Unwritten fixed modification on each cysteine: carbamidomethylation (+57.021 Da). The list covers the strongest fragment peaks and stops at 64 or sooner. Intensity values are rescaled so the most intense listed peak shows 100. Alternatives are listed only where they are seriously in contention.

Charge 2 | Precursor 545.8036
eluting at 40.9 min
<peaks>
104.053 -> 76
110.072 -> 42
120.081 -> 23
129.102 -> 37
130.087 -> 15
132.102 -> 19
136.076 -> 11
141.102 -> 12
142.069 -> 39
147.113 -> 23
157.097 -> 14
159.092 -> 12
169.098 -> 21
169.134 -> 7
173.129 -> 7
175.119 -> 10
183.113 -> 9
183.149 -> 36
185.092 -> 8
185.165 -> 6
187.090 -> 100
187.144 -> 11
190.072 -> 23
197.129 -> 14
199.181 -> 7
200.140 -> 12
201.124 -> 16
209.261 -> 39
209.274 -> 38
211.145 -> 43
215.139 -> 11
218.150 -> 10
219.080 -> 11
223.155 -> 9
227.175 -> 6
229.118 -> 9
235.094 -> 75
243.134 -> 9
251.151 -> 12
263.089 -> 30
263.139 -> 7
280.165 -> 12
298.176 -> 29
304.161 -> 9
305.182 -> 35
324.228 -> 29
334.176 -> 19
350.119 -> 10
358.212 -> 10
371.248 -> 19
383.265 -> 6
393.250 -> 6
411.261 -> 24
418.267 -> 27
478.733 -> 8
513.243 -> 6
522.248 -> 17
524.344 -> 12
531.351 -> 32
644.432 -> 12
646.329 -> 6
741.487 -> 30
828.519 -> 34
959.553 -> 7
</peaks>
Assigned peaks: 104.053 (imm M), 129.102 (y1-18), 130.087 (y1-17), 147.113 (y1), 200.140 (y2-18), 201.124 (y2-17), 218.150 (y2), 235.094 (a2), 263.089 (b2), 280.165 (int. SPI-18), 298.176 (int. SPI), 305.182 (y3), 324.228 (int. PIL), 350.119 (b3), 371.248 (y7^2+), 411.261 (int. SPIL), 418.267 (y4), 524.344 (int. PILLS), 531.351 (y5), 644.432 (y6), 741.487 (y7), 828.519 (y8), 959.553 (y9)
Plausible peptides:
1. MMSPILLSAK (prob. 0.99)
Theoretical neutral mass: 1089.5926 Da | Precursor error: +0.0 ppm | Explained intensity: 46% | Backbone bonds with an ion: 9 of 9 | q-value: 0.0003 | Organism: Macrostomum lignano | Residues whose order the peaks leave open: none

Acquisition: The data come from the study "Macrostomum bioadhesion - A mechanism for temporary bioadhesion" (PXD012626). The specimen is from Macrostomum lignano. Sample details: strain: DV1. enzyme=trypsin. Tandem mass spectra were obtained on Q Exactive by means of HCD fragmentation.